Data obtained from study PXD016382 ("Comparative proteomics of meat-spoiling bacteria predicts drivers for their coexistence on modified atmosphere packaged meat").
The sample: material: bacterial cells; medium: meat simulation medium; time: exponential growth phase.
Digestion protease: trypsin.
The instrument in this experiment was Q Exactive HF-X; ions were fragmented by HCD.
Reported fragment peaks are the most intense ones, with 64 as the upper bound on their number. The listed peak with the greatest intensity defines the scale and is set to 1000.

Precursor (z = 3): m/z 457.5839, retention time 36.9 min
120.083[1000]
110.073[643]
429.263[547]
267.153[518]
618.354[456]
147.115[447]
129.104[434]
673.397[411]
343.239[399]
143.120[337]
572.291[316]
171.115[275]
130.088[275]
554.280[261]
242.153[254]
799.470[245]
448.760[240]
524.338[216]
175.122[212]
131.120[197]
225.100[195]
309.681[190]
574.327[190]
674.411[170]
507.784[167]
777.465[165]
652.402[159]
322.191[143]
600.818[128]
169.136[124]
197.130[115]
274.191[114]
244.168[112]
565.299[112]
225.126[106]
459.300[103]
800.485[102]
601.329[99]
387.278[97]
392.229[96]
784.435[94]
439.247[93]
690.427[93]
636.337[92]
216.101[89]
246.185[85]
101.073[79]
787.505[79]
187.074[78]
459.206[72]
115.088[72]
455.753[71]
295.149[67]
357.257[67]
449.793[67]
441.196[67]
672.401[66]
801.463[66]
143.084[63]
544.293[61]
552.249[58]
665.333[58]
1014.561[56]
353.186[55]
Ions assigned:
ion	m/z
y1	175.122
y2	274.191
y3	387.278
y4	524.338
y5	652.402
y6	799.470
y8	1014.561
y8++	507.784
y9++	565.299
y10++	600.818
y11++	636.337
b2	171.115
b3	242.153
y7-NH3++	455.753
a2	143.120
immonium Q	101.073
immonium H	110.073
immonium F	120.083
Top hit: VAADSQFQHIVR
Confidence: firm
Not ruled out: none close
Modified residues: none; Molecular formula: C60H95N19O18; Calculated monoisotopic mass: 1369.7102 Da; Precursor error: +14.3 ppm; Intensity explained: 35%; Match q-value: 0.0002; Organism: Carnobacterium divergens; Order not shown by the fragments: S5-Q6
Apparently also in the isolation window: HSFSIPVK/2 at m/z 457.76, with y1 147.115, b2 225.100, y2 246.185, y3 343.239, b4 459.206, b5 572.291, y6 690.427, y7 777.465